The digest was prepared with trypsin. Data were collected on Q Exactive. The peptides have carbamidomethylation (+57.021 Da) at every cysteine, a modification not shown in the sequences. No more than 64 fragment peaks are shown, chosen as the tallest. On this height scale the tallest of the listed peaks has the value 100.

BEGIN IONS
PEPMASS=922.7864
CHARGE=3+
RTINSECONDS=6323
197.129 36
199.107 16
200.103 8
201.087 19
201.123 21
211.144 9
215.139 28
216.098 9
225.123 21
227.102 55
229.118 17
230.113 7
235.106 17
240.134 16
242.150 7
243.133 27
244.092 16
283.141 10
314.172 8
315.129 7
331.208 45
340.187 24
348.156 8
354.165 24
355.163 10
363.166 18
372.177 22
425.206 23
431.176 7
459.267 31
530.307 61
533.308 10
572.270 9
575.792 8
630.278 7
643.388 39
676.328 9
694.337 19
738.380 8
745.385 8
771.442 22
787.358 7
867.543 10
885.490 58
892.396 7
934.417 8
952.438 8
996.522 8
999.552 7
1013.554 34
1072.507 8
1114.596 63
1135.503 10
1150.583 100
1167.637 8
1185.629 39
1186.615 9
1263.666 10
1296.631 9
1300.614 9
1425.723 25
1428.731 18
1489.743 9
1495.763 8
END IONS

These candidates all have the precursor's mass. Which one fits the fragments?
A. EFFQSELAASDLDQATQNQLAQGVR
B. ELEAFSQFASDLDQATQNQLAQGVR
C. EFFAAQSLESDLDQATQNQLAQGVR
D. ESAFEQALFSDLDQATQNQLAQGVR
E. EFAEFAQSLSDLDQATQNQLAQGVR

Select B (ELEAFSQFASDLDQATQNQLAQGVR).

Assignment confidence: 0.99
Explained peaks:
* 200.10 = int QA
* 201.09 = int EA
* 201.12 = int DL-CO
* 215.14 = a2
* 216.10 = int SQ
* 225.12 = b2-H2O
* 229.12 = int DL
* 230.11 = int TQ
* 235.11 = int FS
* 242.15 = int QL
* 243.13 = b2
* 244.09 = int DQ
* 314.17 = int LEA
* 315.13 = int DQA
* 331.21 = y3
* 348.16 = int EAF
* 354.17 = b3-H2O
* 363.17 = int FSQ
* 372.18 = b3
* 425.21 = b4-H2O
* 431.18 = int SDLD
* 459.27 = y4
* 530.31 = y5
* 572.27 = b5-H2O
* 643.39 = y6
* 771.44 = y7
* 787.36 = b7-H2O
* 885.49 = y8
* 934.42 = b8-H2O
* 952.44 = b8
* 996.52 = y9-NH3
* 1013.55 = y9
* 1114.60 = y10
* 1167.64 = y11-H2O
* 1185.63 = y11
* 1428.73 = y13